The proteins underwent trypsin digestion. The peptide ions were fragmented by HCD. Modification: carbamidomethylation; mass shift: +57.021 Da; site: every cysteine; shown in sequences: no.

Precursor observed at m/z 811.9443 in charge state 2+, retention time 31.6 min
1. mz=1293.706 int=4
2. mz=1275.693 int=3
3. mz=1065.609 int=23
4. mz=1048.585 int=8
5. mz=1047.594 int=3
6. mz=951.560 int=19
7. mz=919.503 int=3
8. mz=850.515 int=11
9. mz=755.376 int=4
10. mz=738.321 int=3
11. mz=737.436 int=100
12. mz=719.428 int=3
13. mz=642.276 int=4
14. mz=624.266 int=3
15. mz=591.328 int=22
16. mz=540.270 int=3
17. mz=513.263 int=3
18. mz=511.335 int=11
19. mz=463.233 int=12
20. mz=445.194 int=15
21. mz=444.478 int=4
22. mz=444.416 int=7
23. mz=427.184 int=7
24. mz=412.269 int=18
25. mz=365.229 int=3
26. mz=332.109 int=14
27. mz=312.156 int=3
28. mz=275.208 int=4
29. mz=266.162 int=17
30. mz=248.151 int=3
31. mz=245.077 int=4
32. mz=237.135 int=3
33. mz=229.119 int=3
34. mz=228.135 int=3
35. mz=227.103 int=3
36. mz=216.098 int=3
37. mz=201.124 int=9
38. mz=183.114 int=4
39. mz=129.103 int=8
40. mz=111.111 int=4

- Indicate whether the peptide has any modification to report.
  No reportable modification.

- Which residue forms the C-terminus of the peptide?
  Lysine (K)

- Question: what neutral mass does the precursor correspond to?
  A neutral mass of 1621.874 Da follows from (m/z − 1.00728) × 2.

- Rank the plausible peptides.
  {"LSEDLNTIPEVHKK": "99%"}

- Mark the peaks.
  y1-H2O = 129.10, b2-H2O = 183.11, b2 = 201.12, internal NT = 216.10, internal PE = 227.10, internal LN = 228.14, internal DL = 229.12, internal VH = 237.14, internal ED = 245.08, internal HK = 266.16, y2 = 275.21, b3-H2O = 312.16, internal SED = 332.11, internal VHK = 365.23, y3 = 412.27, b4-H2O = 427.18, b4 = 445.19, internal PEVH = 463.23, y4 = 511.34, b5-H2O = 540.27, internal PEVHK = 591.33, y6-H2O = 719.43, y6 = 737.44, y7 = 850.52, y8 = 951.56, y9-H2O = 1047.59, y9-NH3 = 1048.59, y9 = 1065.61, y11-H2O = 1275.69, y11 = 1293.71